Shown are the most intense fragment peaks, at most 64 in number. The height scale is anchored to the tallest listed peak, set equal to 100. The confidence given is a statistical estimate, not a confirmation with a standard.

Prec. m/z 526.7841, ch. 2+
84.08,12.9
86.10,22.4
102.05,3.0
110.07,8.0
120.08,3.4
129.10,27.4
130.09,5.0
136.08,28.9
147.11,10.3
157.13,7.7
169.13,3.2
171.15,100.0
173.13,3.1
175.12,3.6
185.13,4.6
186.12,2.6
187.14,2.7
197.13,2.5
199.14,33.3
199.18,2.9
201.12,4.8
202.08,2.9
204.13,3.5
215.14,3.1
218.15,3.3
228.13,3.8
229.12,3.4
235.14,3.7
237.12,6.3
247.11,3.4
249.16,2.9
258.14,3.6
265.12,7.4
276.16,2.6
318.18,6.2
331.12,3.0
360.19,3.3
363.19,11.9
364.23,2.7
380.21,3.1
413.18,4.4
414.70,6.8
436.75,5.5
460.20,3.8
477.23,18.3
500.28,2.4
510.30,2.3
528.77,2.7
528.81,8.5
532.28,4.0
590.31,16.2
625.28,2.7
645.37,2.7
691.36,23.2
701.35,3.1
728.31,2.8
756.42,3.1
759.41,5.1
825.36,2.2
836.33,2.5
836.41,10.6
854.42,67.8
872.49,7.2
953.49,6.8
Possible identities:
1. VVYTINSEK | 0.99
PTMs: none | Elemental formula: C47H77N11O16 | Theoretical neutral mass: 1051.5550 Da | Mass error: -1.3 ppm | Share of listed intensity explained: 75% | Bonds covered: 8 of 8 | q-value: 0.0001 | Precursor neutral mass: 1051.554 Da
Assigned peaks:
84.08: immonium K-NH3
86.10: immonium L/I
102.05: immonium E
129.10: y_1-H2O
130.09: y_1-NH3
136.08: immonium Y
147.11: y_1
171.15: a_2
187.14: internal-TI-CO
197.13: internal-TI-H2O
199.14: b_2
202.08: internal-NS
215.14: internal-TI
228.13: internal-IN
237.12: internal-YT-CO
247.11: internal-YT-H2O
258.14: y_2-H2O
265.12: internal-YT
276.16: y_2
331.12: internal-NSE
363.19: y_3
460.20: y_4-NH3
477.23: y_4
590.31: y_5
691.36: y_6
836.41: y_7-H2O
854.42: y_7
953.49: y_8

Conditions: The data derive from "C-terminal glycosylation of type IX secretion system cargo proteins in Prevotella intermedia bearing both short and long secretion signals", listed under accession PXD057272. Source species: Prevotella intermedia ATCC 25611 = DSM 20706. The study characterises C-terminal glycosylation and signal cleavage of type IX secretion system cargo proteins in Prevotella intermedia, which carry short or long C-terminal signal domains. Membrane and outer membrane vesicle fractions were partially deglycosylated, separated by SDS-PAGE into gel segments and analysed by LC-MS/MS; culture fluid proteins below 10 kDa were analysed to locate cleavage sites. Sample details: strain: ATCC 25611; medium: brain-heart infusion and tryptic soy broth with hemin, vitamin K and cysteine; time: 24 h growth. Peptides were produced with trypsin as the protease. These spectra were measured on Orbitrap Fusion Lumos.